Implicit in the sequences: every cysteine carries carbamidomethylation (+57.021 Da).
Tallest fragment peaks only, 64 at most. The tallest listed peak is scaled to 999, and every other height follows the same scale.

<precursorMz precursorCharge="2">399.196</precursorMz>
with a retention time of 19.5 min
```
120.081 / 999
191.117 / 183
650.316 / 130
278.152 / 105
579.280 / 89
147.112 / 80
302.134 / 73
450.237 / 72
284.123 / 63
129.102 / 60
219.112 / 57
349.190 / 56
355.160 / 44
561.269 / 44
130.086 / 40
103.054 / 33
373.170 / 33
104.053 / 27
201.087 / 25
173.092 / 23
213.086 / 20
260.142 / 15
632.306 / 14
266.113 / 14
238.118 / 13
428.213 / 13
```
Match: FAETAMK
Probability correct: 0.99
Other candidates: none found
Mods: none
Chemical formula: C35H56N8O11S
Calculated mass: 796.3789 Da
Bonds covered: 6 of 6
Ion assignments:
104.05  immonium M
120.08  immonium F
129.10  y1-H2O+
130.09  y1-NH3+
147.11  y1+
173.09  int. TA
191.12  a2+
201.09  int. AE
219.11  b2+
260.14  y2-H2O+
278.15  y2+
284.12  int. AET-H2O
302.13  int. AET
349.19  y3+
373.17  int. AETA
450.24  y4+
561.27  y5-H2O+
579.28  y5+
632.31  y6-H2O+
650.32  y6+

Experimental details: Sample source (organism): Arabidopsis thaliana. The proteins underwent trypsin digestion. Instrument used: Q Exactive HF-X. Fragmentation used: HCD.